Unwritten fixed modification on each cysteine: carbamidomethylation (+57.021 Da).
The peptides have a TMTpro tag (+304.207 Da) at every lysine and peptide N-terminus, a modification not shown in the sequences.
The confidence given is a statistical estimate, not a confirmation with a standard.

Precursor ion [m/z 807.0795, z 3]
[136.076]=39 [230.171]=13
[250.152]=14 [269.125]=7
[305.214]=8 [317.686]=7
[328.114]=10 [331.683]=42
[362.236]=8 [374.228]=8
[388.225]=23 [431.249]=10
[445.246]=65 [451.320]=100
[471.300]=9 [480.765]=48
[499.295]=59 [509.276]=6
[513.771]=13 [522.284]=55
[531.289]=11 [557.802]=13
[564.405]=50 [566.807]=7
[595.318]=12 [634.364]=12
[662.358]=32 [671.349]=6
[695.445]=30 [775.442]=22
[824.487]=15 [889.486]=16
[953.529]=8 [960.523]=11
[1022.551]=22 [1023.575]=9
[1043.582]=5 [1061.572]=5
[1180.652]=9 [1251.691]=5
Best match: GHYLNATAGTCEEM[+15.9949]IK
Reliability: 50%
Other contenders: GHYLNATAGTCEEM[+15.9949]LK, probability 50%
Neutral mass: 2418.217 Da
Marked peaks for the leading candidate:
[136.076]=39(imm Y) [230.171]=13(unknown)
[250.152]=14(b2 2+) [269.125]=7(unknown)
[305.214]=8(whole tag) [317.686]=7(unknown)
[328.114]=10(unknown) [331.683]=42(b3 2+)
[362.236]=8(b1) [374.228]=8(unknown)
[388.225]=23(b4 2+) [431.249]=10(unknown)
[445.246]=65(b5 2+) [451.320]=100(y1)
[471.300]=9(a2) [480.765]=48(b6 2+)
[499.295]=59(b2) [509.276]=6(unknown)
[513.771]=13(unknown) [522.284]=55(b7-H2O 2+)
[531.289]=11(b7 2+) [557.802]=13(b8-H2O 2+)
[564.405]=50(y2) [566.807]=7(b8 2+)
[595.318]=12(b9 2+) [634.364]=12(a3)
[662.358]=32(b3) [671.349]=6(unknown)
[695.445]=30(unknown) [775.442]=22(b4)
[824.487]=15(unknown) [889.486]=16(b5)
[953.529]=8(unknown) [960.523]=11(b6)
[1022.551]=22(unknown) [1023.575]=9(unknown)
[1043.582]=5(unknown) [1061.572]=5(b7)
[1180.652]=9(unknown) [1251.691]=5(unknown)

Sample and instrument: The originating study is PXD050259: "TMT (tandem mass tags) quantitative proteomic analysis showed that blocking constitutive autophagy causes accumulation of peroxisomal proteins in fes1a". This one is from Arabidopsis thaliana. Experimental condition: material: seedlings; medium: MS solid medium. Protease: trypsin. Fragmentation was carried out by HCD, with Q Exactive HF as the instrument.